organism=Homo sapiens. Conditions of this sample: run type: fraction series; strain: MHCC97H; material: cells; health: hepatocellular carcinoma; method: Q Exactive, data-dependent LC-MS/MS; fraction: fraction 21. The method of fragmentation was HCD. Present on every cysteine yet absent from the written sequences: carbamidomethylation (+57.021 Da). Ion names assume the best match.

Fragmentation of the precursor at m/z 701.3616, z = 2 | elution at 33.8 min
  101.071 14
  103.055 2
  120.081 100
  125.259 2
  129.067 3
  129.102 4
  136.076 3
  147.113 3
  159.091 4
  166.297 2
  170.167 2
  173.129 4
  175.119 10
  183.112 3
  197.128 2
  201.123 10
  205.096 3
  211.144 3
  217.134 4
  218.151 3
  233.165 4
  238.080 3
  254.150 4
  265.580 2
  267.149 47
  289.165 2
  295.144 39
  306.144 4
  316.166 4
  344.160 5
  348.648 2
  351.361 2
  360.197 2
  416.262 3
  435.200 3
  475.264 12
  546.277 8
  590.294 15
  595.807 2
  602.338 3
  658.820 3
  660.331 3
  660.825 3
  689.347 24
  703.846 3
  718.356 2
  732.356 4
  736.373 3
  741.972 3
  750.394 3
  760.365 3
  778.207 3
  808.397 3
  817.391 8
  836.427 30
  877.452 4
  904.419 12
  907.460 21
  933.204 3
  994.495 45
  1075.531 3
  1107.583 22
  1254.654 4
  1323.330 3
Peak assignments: 175.119 -> y1 +R; 475.264 -> y4 +TAQ; 590.294 -> y5 +D; 836.427 -> y7 +FV; 907.460 -> y8 +A; 994.495 -> y9 +S; 1107.583 -> y10 +L; 1254.654 -> y11 +F; 295.144 -> b2 +FF; 267.149 -> a2; 173.129 -> internal LS-CO; 183.112 -> internal LS-H2O; 201.123 -> internal LS; 306.144 -> internal SAF; 101.071 -> immonium Q; 120.081 -> immonium F
Likeliest peptide: FFLSAFVDTAQR
Confidence in the match: 99%
Chemical formula: C66H96N16O18 | Theoretical neutral mass: 1400.7089 Da | Matched intensity: 67% | Cleavages seen: 8 of 11 | Protein match: Bleomycin hydrolase (BLMH, Q13867) | Position in protein: 113-124 | Precursor neutral mass: 1400.709 Da | Residues whose order the peaks leave open: F6-V7, T9-Q11